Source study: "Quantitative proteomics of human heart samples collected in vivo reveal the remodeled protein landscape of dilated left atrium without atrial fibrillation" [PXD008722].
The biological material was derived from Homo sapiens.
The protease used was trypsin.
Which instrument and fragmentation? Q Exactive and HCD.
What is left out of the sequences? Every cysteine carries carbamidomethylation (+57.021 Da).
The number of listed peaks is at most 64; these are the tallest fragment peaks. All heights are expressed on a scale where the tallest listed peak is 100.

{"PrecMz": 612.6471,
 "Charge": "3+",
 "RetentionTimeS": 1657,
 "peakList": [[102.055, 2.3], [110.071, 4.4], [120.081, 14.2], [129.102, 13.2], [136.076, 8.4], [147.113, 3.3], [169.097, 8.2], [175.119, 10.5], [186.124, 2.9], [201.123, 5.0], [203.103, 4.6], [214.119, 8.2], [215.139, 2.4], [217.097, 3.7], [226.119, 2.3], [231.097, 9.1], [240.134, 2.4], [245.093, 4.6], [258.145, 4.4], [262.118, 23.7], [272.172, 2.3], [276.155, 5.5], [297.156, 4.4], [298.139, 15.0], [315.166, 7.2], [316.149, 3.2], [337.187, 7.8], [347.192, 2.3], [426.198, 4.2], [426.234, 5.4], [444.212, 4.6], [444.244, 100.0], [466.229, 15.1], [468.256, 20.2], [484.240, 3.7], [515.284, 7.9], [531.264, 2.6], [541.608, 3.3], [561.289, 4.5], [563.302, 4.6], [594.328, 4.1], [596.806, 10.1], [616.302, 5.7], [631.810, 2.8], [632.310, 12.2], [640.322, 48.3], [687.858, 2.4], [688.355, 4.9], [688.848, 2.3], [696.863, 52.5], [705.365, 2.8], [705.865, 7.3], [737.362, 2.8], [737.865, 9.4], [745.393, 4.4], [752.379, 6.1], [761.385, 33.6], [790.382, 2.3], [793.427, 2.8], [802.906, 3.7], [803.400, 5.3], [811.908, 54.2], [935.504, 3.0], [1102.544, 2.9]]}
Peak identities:
y1: 175.119
y7: 935.504
y7^2: 468.256
y9^2: 561.289
y10^2: 596.806
y11^2: 640.322
y12^2: 696.863
y13^2: 761.385
y14^2: 811.908
y14^3: 541.608
b3: 214.119
b4: 315.166
b5: 444.212
y6-NH3: 790.382
y11-NH3^2: 631.810
y12-H2O^2: 687.858
y12-NH3^2: 688.355
y13-H2O^2: 752.379
y14-H2O^2: 802.906
y14-NH3^2: 803.400
b4-H2O: 297.156
b5-H2O: 426.198
a3: 186.124
VT internal: 201.123
TE-CO internal: 203.103
TE internal: 231.097
GVT-H2O internal: 240.134
GVT internal: 258.145
imm(E): 102.055
imm(F): 120.081
Leading candidate: GGVTEISAADKAEEFRR
How sure: 99%
Theoretical neutral mass: 1834.9173 Da; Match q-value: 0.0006; Protein's organism: Homo sapiens; Precursor neutral mass: 1834.919 Da; Residues whose order the peaks leave open: G1-V3, A9-D10, K11-R16